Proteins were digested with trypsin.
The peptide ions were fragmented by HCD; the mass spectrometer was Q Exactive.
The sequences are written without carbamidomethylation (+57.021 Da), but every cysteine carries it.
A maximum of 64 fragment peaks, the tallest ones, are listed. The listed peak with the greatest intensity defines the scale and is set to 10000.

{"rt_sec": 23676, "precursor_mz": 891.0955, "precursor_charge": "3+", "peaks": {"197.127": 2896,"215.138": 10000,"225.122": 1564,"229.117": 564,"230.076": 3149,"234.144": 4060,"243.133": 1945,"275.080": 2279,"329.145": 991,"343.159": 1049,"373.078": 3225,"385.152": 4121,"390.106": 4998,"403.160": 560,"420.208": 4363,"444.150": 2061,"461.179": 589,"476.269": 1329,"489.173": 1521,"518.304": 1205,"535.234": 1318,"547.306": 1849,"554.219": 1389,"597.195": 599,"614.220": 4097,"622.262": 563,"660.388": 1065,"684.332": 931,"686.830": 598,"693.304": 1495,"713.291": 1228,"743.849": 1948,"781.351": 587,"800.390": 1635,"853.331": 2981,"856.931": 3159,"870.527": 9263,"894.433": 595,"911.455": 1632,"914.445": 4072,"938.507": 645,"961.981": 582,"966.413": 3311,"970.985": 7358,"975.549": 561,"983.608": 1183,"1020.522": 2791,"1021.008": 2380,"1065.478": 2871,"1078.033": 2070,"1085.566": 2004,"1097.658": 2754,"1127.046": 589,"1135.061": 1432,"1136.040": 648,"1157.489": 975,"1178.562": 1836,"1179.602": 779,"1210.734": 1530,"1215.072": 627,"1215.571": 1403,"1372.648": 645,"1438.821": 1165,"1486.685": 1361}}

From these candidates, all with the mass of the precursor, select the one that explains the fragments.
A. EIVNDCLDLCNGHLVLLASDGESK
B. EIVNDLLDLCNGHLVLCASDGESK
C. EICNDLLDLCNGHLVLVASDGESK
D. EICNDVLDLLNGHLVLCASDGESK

EICNDVLDLLNGHLVLCASDGESK, option D. Tally of matched b and y ions: 11 for A, 15 for B, 11 for C and 23 for D.

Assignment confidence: 99%
Ion assignments: a(2) (215.138), b(2)-H2O (225.122), internal LD (229.117), y(2) (234.144), b(2) (243.133), internal CN (275.080), internal NDV (329.145), b(3)-H2O (385.152), internal CND (390.106), b(3) (403.160), y(4) (420.208), internal CNDV (489.173), y(5) (535.234), b(5)-H2O (614.220), y(6) (622.262), y(13)++ (686.830), y(7) (693.304), b(6)-H2O (713.291), y(14)++ (743.849), y(15)++ (800.390), y(8) (853.331), y(16)++ (856.931), y(17)++ (914.445), y(18)-H2O++ (961.981), y(9) (966.413), y(18)++ (970.985), y(19)++ (1020.522), y(10) (1065.478), y(20)++ (1078.033), y(21)++ (1135.061), y(11) (1178.562), y(22)++ (1215.072), y(22)++ isotope (1215.571), y(13) (1372.648), y(14) (1486.685)
Likely interfering peptide: DGGLGGNLNIPLLADITK/2 at m/z 890.99, with b(3) (230.076), b(4) (343.159), y(4) (476.269), y(5) (547.306), y(6) (660.388), b(8) (684.332), y(8) (870.527), b(10) (911.455), y(9) (983.608), y(10) (1097.658), y(11) (1210.734), y(14) (1438.821)